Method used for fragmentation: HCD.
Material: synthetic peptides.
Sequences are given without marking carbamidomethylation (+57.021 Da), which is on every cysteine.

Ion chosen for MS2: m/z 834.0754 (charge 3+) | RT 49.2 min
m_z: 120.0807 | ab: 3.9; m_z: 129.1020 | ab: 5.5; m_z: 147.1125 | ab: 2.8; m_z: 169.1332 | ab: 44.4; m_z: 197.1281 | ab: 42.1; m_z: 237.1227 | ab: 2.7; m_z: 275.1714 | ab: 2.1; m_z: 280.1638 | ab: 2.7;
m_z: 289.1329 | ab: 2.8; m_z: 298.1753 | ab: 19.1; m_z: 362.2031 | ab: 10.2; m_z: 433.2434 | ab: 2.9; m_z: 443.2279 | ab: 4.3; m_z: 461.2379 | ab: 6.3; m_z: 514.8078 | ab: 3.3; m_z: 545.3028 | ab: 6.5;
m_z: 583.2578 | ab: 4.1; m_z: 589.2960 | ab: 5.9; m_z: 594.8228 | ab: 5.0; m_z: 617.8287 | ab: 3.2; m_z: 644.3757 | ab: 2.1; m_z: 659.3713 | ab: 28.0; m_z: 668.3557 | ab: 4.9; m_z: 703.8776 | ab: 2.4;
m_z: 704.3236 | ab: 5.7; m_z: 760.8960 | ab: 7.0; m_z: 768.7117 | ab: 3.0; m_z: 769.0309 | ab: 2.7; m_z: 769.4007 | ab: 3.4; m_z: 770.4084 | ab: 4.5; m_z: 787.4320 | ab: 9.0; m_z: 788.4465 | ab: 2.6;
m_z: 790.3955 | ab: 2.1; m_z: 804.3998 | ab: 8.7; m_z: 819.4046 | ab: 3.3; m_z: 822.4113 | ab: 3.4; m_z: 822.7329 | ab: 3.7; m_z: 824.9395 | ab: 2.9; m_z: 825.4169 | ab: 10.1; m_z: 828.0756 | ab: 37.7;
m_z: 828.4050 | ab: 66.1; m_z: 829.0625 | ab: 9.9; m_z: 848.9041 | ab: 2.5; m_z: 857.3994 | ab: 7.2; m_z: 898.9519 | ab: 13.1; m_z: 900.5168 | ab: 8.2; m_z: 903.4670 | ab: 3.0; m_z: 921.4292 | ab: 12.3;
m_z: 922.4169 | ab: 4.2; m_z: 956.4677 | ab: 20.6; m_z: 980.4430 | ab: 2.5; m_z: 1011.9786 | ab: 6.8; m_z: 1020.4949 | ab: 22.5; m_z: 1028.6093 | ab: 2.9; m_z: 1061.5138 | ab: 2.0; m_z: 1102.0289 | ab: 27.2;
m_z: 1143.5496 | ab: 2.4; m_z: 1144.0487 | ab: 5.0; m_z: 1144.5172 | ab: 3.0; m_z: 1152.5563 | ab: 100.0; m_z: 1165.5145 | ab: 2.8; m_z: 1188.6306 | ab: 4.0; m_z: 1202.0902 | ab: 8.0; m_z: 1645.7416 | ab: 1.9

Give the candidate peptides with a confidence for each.
* PVTYQDFENAFCKIQPSISQK [99%]

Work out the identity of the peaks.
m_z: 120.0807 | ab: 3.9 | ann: Imm-F; m_z: 129.1020 | ab: 5.5 | ann: y1-H2O; m_z: 147.1125 | ab: 2.8 | ann: y1; m_z: 169.1332 | ab: 44.4 | ann: a2; m_z: 197.1281 | ab: 42.1 | ann: b2; m_z: 237.1227 | ab: 2.7 | ann: none; m_z: 275.1714 | ab: 2.1 | ann: y2; m_z: 280.1638 | ab: 2.7 | ann: b3-H2O;
m_z: 289.1329 | ab: 2.8 | ann: internal-CK; m_z: 298.1753 | ab: 19.1 | ann: b3; m_z: 362.2031 | ab: 10.2 | ann: y3; m_z: 433.2434 | ab: 2.9 | ann: a4; m_z: 443.2279 | ab: 4.3 | ann: b4-H2O; m_z: 461.2379 | ab: 6.3 | ann: b4; m_z: 514.8078 | ab: 3.3 | ann: y9++; m_z: 545.3028 | ab: 6.5 | ann: none;
m_z: 583.2578 | ab: 4.1 | ann: none; m_z: 589.2960 | ab: 5.9 | ann: b5; m_z: 594.8228 | ab: 5.0 | ann: y10++; m_z: 617.8287 | ab: 3.2 | ann: none; m_z: 644.3757 | ab: 2.1 | ann: none; m_z: 659.3713 | ab: 28.0 | ann: y6; m_z: 668.3557 | ab: 4.9 | ann: y11++; m_z: 703.8776 | ab: 2.4 | ann: y12++;
m_z: 704.3236 | ab: 5.7 | ann: b6; m_z: 760.8960 | ab: 7.0 | ann: y13++; m_z: 768.7117 | ab: 3.0 | ann: none; m_z: 769.0309 | ab: 2.7 | ann: none; m_z: 769.4007 | ab: 3.4 | ann: none; m_z: 770.4084 | ab: 4.5 | ann: y7-NH3; m_z: 787.4320 | ab: 9.0 | ann: y7; m_z: 788.4465 | ab: 2.6 | ann: none;
m_z: 790.3955 | ab: 2.1 | ann: none; m_z: 804.3998 | ab: 8.7 | ann: none; m_z: 819.4046 | ab: 3.3 | ann: none; m_z: 822.4113 | ab: 3.4 | ann: none; m_z: 822.7329 | ab: 3.7 | ann: none; m_z: 824.9395 | ab: 2.9 | ann: none; m_z: 825.4169 | ab: 10.1 | ann: y14++; m_z: 828.0756 | ab: 37.7 | ann: precursor-H2O+++;
m_z: 828.4050 | ab: 66.1 | ann: precursor-NH3+++; m_z: 829.0625 | ab: 9.9 | ann: none; m_z: 848.9041 | ab: 2.5 | ann: none; m_z: 857.3994 | ab: 7.2 | ann: b14++; m_z: 898.9519 | ab: 13.1 | ann: y15++; m_z: 900.5168 | ab: 8.2 | ann: y8; m_z: 903.4670 | ab: 3.0 | ann: none; m_z: 921.4292 | ab: 12.3 | ann: b15++;
m_z: 922.4169 | ab: 4.2 | ann: none; m_z: 956.4677 | ab: 20.6 | ann: y16++; m_z: 980.4430 | ab: 2.5 | ann: b8; m_z: 1011.9786 | ab: 6.8 | ann: y17-NH3++; m_z: 1020.4949 | ab: 22.5 | ann: y17++; m_z: 1028.6093 | ab: 2.9 | ann: y9; m_z: 1061.5138 | ab: 2.0 | ann: none; m_z: 1102.0289 | ab: 27.2 | ann: y18++;
m_z: 1143.5496 | ab: 2.4 | ann: y19-H2O++; m_z: 1144.0487 | ab: 5.0 | ann: y19-H2O++ isotope; m_z: 1144.5172 | ab: 3.0 | ann: none; m_z: 1152.5563 | ab: 100.0 | ann: y19++; m_z: 1165.5145 | ab: 2.8 | ann: b10; m_z: 1188.6306 | ab: 4.0 | ann: y10; m_z: 1202.0902 | ab: 8.0 | ann: y20++; m_z: 1645.7416 | ab: 1.9 | ann: none

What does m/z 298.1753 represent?
The ion b3 gives the peak at m/z 298.1753; it corresponds to the first 3 residues (PVT), charge 1+.

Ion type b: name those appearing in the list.
b2, b3, b4, b5, b6, b8, b10, b14 and b15.

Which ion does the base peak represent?
The ion at m/z 1152.5563 is y19++, corresponding to the last 19 residues (TYQDFENAFCKIQPSISQK), charge 2+.

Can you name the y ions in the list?
y1, y2, y3, y6, y7, y8, y9, y10, y11, y12, y13, y14, y15, y16, y17, y18, y19 and y20.